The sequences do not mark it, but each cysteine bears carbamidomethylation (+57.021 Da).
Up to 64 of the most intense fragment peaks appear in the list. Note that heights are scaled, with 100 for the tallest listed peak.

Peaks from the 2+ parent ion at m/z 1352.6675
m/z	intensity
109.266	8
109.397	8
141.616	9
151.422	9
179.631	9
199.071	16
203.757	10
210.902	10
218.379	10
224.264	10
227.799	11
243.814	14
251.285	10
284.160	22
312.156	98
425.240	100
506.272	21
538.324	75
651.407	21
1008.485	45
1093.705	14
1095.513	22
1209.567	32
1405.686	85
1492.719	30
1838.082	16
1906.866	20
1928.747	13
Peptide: [Delta:H(2)C(2)]-DGIILLFGNNESPVNSPANGYSPFR - 0.90
Modified residues: an acetaldehyde adduct on the N-terminus
Precursor neutral mass: 2703.320 Da
Order not fixed by the main ion series: D1-G2, G8-E11, P13-V14, P17-Y21, S22-R25
Assignments: 506.27 [y4], 1008.49 [y9], 1095.51 [y10], 1209.57 [y11], 1405.69 [y13], 1492.72 [y14], 1906.87 [y18], 199.07 [b2], 312.16 [b3], 425.24 [b4], 538.32 [b5], 651.41 [b6], 284.16 [a3]

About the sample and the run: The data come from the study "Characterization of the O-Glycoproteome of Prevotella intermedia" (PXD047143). organism=Prevotella intermedia ATCC 25611 = DSM 20706. Experimental condition: strain: ATCC 25611. The sample was digested using trypsin. Measurements were performed with Orbitrap Fusion Lumos as the instrument.